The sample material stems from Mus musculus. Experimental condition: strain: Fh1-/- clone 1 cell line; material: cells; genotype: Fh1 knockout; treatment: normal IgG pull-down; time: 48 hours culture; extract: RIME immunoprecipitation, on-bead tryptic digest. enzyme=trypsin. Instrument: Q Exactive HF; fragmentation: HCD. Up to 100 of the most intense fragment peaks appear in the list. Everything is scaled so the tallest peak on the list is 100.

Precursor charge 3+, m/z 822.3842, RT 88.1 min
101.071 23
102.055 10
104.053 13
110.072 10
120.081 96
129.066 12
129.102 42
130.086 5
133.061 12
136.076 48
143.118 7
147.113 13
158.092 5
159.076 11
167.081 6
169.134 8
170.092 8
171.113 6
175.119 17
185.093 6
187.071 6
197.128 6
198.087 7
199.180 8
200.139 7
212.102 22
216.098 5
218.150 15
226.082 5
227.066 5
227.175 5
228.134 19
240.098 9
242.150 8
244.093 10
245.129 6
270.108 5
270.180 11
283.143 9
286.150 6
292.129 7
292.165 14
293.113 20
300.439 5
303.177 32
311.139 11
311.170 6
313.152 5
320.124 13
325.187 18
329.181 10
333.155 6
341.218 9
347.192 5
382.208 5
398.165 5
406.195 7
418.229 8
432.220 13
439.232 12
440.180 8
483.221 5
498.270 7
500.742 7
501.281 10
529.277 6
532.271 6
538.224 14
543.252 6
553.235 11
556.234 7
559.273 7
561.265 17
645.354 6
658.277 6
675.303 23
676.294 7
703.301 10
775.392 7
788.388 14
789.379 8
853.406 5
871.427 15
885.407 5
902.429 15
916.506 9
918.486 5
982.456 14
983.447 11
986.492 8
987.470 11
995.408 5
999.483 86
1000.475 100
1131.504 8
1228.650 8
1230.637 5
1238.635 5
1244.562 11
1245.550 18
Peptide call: [+26.0157]-DQQSAFYEILNMPNLNEEQR
ID confidence: likely
Other possibilities: none in contention
Neutral mass: 2464.131 Da
Assigned peaks:
mz,ion
101.071,imm. Q
102.055,imm. E
104.053,imm. M
120.081,imm. F
136.076,imm. Y
158.092,y1-NH3
175.119,y1
270.108,b2
286.150,y2-NH3
303.177,y2
325.187,int PNL
341.218,int ILN
398.165,b3
406.195,int YEI
432.220,y3
439.232,int PNLN
440.180,int FYE
538.224,b5-H2O
543.252,y4-H2O
556.234,b5
561.265,y4
658.277,y5-NH3
675.303,y5
703.301,b6
788.388,y6
885.407,y7-NH3
902.429,y7
982.456,y8-NH3
995.408,b8
999.483,y8
1244.562,y10